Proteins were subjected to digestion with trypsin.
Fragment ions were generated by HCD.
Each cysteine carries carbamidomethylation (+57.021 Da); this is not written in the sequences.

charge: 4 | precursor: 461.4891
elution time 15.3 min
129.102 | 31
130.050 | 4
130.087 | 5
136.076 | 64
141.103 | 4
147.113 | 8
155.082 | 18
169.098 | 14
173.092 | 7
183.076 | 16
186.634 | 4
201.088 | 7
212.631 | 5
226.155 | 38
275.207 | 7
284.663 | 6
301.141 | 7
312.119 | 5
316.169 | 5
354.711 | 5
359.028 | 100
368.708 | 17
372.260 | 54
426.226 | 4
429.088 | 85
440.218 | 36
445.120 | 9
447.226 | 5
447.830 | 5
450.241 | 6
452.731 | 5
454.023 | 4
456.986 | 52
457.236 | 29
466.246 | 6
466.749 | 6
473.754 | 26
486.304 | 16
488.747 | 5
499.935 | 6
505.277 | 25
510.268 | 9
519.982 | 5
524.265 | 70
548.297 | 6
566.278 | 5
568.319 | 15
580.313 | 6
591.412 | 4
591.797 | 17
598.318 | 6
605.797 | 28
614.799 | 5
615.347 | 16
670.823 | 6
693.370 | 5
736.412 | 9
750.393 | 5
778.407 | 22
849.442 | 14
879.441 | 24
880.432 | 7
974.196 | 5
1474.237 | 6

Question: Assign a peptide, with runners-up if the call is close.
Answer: EAEPRKGEPAYENPKK, very high

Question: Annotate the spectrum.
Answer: [(129.102, "y1-H2O"), (130.087, "y1-NH3"), (136.076, "Imm-Y"), (141.103, "internal PA-CO"), (147.113, "y1"), (169.098, "internal PA"), (173.092, "a2"), (183.076, "b2-H2O"), (186.634, "y3^2"), (201.088, "b2"), (226.155, "internal PK"), (275.207, "y2"), (312.119, "b3-H2O"), (316.169, "y8^3"), (372.260, "y3"), (440.218, "b8-H2O^2"), (456.986, "p-H2O^4"), (457.236, "p-NH3^4"), (473.754, "y8^2"), (486.304, "y4"), (488.747, "b9-H2O^2"), (505.277, "y13^3"), (524.265, "b10-H2O^2"), (548.297, "y14^3"), (566.278, "b15^3"), (568.319, "internal PRKGE"), (598.318, "y5-NH3"), (605.797, "b11-H2O^2"), (614.799, "b11^2"), (615.347, "y5"), (693.370, "b6-H2O"), (750.393, "b7-H2O"), (778.407, "y6"), (849.442, "y7"), (879.441, "b8-H2O"), (880.432, "b8-NH3")]

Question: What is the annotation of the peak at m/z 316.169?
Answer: At m/z 316.169: y8^3, corresponding to the last 8 residues (PAYENPKK), charge 3+.

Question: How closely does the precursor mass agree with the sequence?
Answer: Error +0.1 ppm vs. calculated m/z 461.4891.

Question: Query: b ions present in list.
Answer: b2, b11 and b15.

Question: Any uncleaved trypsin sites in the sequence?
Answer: Missed cleavages: 3; C-terminal to R5, K6 and K15.